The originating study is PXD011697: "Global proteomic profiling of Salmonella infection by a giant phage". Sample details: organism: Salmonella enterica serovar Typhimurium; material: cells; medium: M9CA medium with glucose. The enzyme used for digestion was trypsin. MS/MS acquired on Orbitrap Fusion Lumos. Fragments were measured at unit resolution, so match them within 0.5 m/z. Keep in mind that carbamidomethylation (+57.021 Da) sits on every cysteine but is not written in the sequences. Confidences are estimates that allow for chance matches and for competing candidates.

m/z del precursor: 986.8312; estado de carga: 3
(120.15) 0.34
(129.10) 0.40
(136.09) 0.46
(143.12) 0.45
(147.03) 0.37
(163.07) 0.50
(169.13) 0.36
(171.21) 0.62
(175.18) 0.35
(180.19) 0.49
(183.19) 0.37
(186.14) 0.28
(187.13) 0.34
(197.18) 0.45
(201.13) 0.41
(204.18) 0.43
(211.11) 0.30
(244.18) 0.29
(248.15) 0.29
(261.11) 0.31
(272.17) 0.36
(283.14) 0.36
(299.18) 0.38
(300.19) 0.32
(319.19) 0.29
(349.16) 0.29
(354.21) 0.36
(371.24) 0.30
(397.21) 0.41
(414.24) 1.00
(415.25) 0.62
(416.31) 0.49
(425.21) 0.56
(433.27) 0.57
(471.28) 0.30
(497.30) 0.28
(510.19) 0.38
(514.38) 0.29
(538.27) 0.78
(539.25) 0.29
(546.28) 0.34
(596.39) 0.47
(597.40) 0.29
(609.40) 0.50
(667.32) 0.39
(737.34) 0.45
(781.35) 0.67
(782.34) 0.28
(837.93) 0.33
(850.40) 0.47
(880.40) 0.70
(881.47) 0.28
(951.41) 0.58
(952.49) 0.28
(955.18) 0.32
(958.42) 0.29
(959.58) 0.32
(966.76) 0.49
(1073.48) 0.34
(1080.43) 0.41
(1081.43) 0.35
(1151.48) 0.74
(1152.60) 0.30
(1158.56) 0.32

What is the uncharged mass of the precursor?
Computed: 2957.472 Da. Method: (m/z − 1.00728) × 3.

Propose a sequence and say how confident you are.
GPQAALAQISGLDANSDVVAEAVNAYNATK [0.99]

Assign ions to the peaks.
538.27: b6 | 1151.48: y11 | 880.40: y8 | 781.35: y7 | 951.41: y9 | 433.27: y4 | 425.21: b5 | 609.40: b7 | 850.40: b9 | 596.39: y5 | 136.09: imm Y | 737.34: b8 | 1080.43: y10 | 129.10: y1-H2O | 667.32: y6 | 147.03: y1 | 354.21: b4 | 283.14: b3 | 1081.43: y10 iso1 | 1152.60: y11 iso1 | 539.25: b6 iso1 | 319.19: y3 | 248.15: y2 | 952.49: y9 iso1 | 782.34: y7 iso1 | 881.47: y8 iso1

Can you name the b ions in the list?
b3, b4, b5, b6, b7, b8 and b9.

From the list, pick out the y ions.
y1, y2, y3, y4, y5, y6, y7, y8, y9, y10 and y11.